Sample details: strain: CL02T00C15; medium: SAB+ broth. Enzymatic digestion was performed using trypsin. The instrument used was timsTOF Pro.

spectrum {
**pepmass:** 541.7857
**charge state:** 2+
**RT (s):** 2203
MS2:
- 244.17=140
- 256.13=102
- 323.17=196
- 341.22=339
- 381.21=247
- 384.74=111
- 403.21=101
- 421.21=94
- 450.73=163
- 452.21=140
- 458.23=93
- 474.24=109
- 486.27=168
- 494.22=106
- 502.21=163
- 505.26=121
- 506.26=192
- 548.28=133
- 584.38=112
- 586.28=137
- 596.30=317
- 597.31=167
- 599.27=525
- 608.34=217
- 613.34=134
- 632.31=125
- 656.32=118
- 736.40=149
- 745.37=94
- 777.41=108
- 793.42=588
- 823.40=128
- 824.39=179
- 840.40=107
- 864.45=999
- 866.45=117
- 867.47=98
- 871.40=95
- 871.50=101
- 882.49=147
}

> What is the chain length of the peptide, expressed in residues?
Peptide length = 10 residues.

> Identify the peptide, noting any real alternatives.
1. AFAGQNISFK, probability 0.99

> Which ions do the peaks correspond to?
y8 at 864.45, y7 at 793.42, y3 at 381.21, y5 at 608.34, y9++ at 506.26, y6 at 736.40

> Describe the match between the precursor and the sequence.
Theory gives m/z 541.7851; the error is then +1.1 ppm.

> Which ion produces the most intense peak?
You are looking at y8 at m/z 864.45, which corresponds to the last 8 residues (AGQNISFK), charge 1+.